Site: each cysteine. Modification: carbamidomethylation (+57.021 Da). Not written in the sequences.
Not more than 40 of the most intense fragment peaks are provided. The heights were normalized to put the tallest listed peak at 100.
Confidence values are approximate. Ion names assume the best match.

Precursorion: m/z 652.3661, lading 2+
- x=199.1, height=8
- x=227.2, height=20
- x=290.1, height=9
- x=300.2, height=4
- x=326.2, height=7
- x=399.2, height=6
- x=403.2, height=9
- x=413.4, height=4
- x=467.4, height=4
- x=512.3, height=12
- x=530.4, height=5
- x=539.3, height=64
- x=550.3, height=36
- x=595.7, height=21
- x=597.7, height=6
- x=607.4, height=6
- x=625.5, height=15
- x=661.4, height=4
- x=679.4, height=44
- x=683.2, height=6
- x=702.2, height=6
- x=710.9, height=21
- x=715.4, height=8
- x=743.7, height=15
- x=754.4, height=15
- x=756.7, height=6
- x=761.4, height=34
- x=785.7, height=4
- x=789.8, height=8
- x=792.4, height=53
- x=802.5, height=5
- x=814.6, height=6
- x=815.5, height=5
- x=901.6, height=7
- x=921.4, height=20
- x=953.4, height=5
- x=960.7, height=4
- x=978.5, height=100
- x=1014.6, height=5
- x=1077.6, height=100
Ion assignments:
  199.1 a2
  227.2 b2
  290.1 y2
  326.2 b3
  403.2 y3
  512.3 b5
  530.4 y9-H2O^2+
  539.3 y9^2+
  550.3 y4
  595.7 y10^2+
  607.4 b6-H2O
  625.5 b6
  661.4 y5-H2O
  679.4 y5
  754.4 b7
  792.4 y6
  901.6 b8
  921.4 y7
  978.5 y8
  1014.6 b9
  1077.6 y9
Ranking:
* ILVGELEFLDR, probability 0.99
Formula: C60H98N14O18
Calculated mass: 1302.7184 Da
Precursor mass error: -0.5 ppm
Explained intensity: 78%
Cleavages seen: 9 of 10
Observed mass: 1302.718 Da
Peptide ends: one end was not made by the enzyme
Order taken from the database: D10-R11

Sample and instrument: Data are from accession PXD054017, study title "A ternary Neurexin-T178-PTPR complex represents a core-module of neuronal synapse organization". The study covers Mus musculus and Rattus norvegicus. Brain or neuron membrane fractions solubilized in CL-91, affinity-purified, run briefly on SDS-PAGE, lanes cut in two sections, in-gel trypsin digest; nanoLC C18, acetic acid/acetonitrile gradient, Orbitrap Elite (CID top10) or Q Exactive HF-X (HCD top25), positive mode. Sample conditions: material: brain membrane fraction; treatment: affinity purification with anti-TAFA2; method: Orbitrap Elite, CID top10. The digestion used trypsin. Fragmentation mode: CID. Fragments were measured at unit resolution, so match them within 0.5 m/z.